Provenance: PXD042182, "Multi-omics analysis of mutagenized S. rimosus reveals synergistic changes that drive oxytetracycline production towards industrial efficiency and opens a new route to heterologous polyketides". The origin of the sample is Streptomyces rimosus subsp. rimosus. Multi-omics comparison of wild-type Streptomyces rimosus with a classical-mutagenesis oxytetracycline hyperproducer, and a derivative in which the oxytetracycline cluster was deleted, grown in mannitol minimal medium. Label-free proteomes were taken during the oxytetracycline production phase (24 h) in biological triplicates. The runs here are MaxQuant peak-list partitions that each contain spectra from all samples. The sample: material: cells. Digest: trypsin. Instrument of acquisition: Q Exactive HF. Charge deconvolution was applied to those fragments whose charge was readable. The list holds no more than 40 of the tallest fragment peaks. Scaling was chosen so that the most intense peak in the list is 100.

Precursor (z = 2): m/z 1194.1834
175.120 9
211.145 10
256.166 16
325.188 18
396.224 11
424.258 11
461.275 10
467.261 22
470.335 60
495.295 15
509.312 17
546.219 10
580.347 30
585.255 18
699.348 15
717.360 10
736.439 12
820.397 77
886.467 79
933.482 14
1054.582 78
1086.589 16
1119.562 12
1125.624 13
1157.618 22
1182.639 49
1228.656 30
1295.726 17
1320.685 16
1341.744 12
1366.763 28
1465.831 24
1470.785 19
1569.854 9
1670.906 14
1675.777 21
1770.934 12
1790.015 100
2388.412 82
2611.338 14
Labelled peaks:
m/z 211.145: PL internal
m/z 256.166: b3
m/z 325.188: PGAV internal
m/z 424.258: PGAVV internal
m/z 470.335: y4
m/z 495.295: PGAVVA internal
m/z 509.312: b6-H2O
m/z 580.347: b7-H2O
m/z 585.255: PGSDEV internal
m/z 1054.582: y10
m/z 1125.624: y11
m/z 1182.639: y12
m/z 1295.726: y13
m/z 1366.763: y14
m/z 1465.831: y15
m/z 1790.015: y19
Peptide matches:
1) AALLGTAPGAVVALGAPGSDEVPLLK | high, 90%
Modified residues: none
Calculated monoisotopic mass: 2386.3472 Da
Explained intensity: 48%
Bonds covered: 9 of 25
Observed mass: 2386.352 Da